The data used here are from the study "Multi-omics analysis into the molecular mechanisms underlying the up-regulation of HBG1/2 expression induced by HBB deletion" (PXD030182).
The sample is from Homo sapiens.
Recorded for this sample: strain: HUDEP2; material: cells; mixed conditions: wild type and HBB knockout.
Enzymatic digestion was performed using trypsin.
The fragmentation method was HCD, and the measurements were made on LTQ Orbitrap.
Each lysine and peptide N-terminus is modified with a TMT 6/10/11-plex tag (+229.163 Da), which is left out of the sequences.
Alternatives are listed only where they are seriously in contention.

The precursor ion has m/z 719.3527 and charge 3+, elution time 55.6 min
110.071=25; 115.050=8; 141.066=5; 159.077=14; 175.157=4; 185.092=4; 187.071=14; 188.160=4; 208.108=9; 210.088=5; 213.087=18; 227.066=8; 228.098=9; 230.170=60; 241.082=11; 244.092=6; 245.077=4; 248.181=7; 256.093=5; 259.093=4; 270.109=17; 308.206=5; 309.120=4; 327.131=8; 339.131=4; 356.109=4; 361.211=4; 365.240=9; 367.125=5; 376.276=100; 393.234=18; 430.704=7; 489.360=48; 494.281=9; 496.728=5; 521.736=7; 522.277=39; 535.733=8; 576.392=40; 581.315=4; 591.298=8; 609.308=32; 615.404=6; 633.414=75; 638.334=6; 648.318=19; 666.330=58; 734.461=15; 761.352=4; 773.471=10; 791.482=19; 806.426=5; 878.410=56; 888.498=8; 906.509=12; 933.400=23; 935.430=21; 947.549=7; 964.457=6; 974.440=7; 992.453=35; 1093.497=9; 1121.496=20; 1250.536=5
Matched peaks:
376.276: y1
489.360: y2
576.392: y3
633.414: y4
734.461: y5
791.482: y6
906.509: y7
393.234: b1
522.277: b2
609.308: b3
666.330: b4
878.410: b6
935.430: b7
992.453: b8
1121.496: b9
1250.536: b10
615.404: y4-H2O
308.206: y4-H2O^2
773.471: y6-H2O
888.498: y7-H2O
591.298: b3-H2O
648.318: b4-H2O
974.440: b8-H2O
365.240: a1
494.281: a2
581.315: a3
638.334: a4
964.457: a8
1093.497: a9
115.050: internal GG
141.066: internal GT-H2O
159.077: internal GT
185.092: internal PD-CO
187.071: internal GE
213.087: internal PD
227.066: internal ED-H2O
241.082: internal EE-H2O
244.092: internal GGE
245.077: internal ED
259.093: internal EE
270.109: internal GPD
327.131: internal GPDG
230.170: intact tag
Possible identities:
  YESGPDGGEEDGTGSLK (99%)
Precursor mass error: +1.9 ppm | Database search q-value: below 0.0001 | Source protein: Isoform N of Kinesin light chain 1 (KLC1, Q07866-6) | Position in protein: 532-548 | Organism: Homo sapiens | Neutral mass: 2155.036 Da